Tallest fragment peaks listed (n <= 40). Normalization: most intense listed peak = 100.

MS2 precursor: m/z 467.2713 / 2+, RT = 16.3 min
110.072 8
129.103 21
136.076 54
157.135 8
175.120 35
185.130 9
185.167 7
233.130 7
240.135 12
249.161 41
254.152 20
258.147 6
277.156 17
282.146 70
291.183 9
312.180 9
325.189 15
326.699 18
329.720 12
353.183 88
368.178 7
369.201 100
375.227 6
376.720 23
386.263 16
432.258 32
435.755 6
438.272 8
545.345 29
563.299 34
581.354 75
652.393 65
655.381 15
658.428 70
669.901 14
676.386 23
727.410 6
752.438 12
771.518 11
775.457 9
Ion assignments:
175.120: y1
312.180: y2
369.201: y3
581.354: y5
291.183: y5++
652.393: y6
326.699: y6++
282.146: b3
353.183: b4
254.152: a3
325.189: a4
157.135: AL-CO internal
185.130: AL internal
110.072: Imm-H
Proposed sequence: [-17.0265]-QAVALVGHR
Match confidence: 99%
Molecular formula: C41H68N14O11
Theoretical neutral mass: 932.5192 Da
Explained intensity: 51%
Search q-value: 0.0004
Source protein: Probable nicotinate-nucleotide pyrophosphorylase [carboxylating] (DEACI_0556, A0A8S0WE80)
Protein positions: 224-232
Taxon: Acididesulfobacillus acetoxydans
Order taken from the database: Q1-V3, L5-V6

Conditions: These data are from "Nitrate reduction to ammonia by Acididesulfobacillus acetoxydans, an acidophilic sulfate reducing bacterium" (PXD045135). Biological source: Acididesulfobacillus acetoxydans. Sample details: strain: DSM 29876; material: cells; medium: anoxic basal medium with glycerol and yeast extract; time: mid-exponential phase; treatment: sulfate as electron acceptor (20 mM sulfate). Proteins were subjected to digestion with trypsin. Fragment spectra were generated by HCD and measured on Orbitrap Exploris 480.